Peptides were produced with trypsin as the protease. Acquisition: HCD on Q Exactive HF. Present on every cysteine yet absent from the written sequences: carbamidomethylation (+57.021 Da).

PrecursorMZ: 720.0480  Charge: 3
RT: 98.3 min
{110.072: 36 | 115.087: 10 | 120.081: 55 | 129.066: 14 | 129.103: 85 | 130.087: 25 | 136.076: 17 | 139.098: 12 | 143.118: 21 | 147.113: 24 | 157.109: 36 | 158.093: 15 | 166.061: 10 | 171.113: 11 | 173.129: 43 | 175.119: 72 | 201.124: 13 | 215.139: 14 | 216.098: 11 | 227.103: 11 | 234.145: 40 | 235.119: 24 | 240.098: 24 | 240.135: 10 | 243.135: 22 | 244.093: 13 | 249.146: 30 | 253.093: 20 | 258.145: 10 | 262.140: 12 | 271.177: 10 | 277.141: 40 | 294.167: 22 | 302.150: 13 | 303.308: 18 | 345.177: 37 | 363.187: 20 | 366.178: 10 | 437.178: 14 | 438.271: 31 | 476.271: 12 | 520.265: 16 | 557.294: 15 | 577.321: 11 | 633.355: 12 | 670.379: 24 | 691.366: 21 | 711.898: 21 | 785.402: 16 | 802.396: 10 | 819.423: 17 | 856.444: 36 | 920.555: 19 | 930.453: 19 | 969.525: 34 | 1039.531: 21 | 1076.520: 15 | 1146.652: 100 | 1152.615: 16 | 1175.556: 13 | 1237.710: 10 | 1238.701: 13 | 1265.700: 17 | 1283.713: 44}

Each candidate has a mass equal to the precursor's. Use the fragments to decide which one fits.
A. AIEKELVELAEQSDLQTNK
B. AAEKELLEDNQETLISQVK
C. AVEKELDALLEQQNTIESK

C fits best. b and y ions matched to peaks: 1 for A, 1 for B and 14 for C.

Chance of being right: 99%
Assignments:
| m/z | ion |
|---|---|
| 129.10 | y(1)-H2O |
| 130.09 | y(1)-NH3 |
| 143.12 | a(2) |
| 147.11 | y(1) |
| 171.11 | b(2) |
| 234.15 | y(2) |
| 345.18 | y(3)-H2O |
| 363.19 | y(3) |
| 476.27 | y(4) |
| 557.29 | b(5) |
| 577.32 | y(5) |
| 670.38 | b(6) |
| 691.37 | y(6) |
| 785.40 | b(7) |
| 802.40 | y(7)-NH3 |
| 819.42 | y(7) |
| 856.44 | b(8) |
| 930.45 | y(8)-NH3 |
| 969.53 | b(9) |
| 1076.52 | y(9) |